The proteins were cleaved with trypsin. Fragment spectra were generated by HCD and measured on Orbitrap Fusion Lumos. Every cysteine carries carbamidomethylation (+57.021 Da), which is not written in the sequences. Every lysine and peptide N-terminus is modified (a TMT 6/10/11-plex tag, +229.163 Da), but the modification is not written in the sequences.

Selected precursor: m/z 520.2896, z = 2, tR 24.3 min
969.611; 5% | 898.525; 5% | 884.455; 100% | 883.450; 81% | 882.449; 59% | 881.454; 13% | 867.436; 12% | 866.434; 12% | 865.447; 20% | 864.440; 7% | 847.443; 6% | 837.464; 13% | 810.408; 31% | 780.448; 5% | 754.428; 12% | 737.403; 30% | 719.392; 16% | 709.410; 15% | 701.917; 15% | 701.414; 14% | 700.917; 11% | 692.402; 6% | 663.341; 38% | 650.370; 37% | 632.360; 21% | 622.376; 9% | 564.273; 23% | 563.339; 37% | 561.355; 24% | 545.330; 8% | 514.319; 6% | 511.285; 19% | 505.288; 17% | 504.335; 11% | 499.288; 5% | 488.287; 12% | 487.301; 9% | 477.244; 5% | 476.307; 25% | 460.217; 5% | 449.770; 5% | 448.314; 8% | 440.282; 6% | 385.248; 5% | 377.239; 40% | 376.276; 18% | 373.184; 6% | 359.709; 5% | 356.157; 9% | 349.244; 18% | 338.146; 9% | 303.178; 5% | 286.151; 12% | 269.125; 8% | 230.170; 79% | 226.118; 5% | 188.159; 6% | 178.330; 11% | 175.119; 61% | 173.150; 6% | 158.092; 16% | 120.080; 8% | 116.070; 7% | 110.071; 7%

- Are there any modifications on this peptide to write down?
  The answer is no.

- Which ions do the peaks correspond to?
  175.119 (y1), 303.178 (y2), 477.244 (y4), 564.273 (y5), 663.341 (y6), 377.239 (b1), 476.307 (b2), 563.339 (b3), 650.370 (b4), 737.403 (b5), 158.092 (y1-NH3), 286.151 (y2-NH3), 373.184 (y3-NH3), 460.217 (y4-NH3), 545.330 (b3-H2O), 632.360 (b4-H2O), 719.392 (b5-H2O), 847.443 (b6-H2O), 349.244 (a1), 448.314 (a2), 622.376 (a4), 709.410 (a5), 511.285 (prec-H2O^2), 120.080 (imm F), 230.170 (intact tag)

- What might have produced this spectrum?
  FVSSSQR (confidence 99%)